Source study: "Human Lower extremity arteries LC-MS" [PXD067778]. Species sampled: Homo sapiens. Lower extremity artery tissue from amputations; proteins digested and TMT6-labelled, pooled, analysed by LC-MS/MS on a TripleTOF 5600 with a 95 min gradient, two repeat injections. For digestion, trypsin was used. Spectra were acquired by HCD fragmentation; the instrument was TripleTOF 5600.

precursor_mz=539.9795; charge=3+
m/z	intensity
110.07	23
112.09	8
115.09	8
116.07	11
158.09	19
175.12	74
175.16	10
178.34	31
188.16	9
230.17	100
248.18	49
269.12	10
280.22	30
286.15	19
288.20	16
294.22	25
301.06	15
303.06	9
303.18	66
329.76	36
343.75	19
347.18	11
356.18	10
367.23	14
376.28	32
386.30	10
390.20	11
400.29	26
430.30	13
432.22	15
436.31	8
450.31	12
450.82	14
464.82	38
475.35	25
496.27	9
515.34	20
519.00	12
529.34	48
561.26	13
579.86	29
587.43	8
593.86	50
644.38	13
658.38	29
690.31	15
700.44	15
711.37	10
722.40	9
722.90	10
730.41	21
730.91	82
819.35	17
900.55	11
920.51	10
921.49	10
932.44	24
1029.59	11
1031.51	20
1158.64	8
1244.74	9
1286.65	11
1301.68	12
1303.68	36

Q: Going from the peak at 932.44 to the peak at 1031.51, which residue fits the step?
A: The step is 99.07; valine (V) has residue mass 99.07 and matches it.

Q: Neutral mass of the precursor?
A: Result 1616.917 Da; calc: (m/z − 1.00728) × 3.

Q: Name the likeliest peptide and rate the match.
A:
* [TMT6plex]-K[TMT6plex]VLEEEEQR (0.99)

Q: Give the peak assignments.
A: 175.12 y1, 303.18 y2, 432.22 y3, 561.26 y4, 690.31 y5, 819.35 y6, 932.44 y7, 1031.51 y8, 587.43 b1, 294.22 b1++, 343.75 b2++, 400.29 b3++, 464.82 b4++, 529.34 b5++, 593.86 b6++, 658.38 b7++, 158.09 y1-NH3, 286.15 y2-NH3, 112.09 imm(R-NH3), 230.17 tag ion